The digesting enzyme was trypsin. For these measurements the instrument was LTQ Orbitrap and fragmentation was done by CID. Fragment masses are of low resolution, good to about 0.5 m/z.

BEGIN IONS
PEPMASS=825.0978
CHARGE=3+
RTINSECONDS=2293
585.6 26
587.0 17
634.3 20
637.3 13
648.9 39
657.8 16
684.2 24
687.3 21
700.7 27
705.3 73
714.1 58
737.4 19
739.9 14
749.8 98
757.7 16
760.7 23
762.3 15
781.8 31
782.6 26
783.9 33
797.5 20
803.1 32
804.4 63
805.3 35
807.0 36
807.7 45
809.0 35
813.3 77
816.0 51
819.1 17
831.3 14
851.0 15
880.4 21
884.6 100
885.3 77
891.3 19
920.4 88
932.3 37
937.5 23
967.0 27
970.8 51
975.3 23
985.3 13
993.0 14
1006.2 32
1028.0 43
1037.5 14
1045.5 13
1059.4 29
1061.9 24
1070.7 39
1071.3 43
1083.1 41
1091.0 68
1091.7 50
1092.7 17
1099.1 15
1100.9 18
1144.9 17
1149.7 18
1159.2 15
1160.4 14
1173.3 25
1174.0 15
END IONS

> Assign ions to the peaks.
634.3 y6, 657.8 b11^2+, 687.3 y14^2+ or y7-H2O, 705.3 y7, 749.8 b13^2+, 804.4 y8, 805.3 y8 iso1, 885.3 b16^2+, 920.4 b17^2+, 975.3 y10, 1071.3 b20^2+

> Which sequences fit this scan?
EIREQFPEATLIAGNVATAEGTR
Probability correct: 0.99

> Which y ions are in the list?
y6, y7, y8 and y10.

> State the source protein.
Inosine-5'-monophosphate dehydrogenase (guaB, A0A2T5IIF9), residues 268 to 290.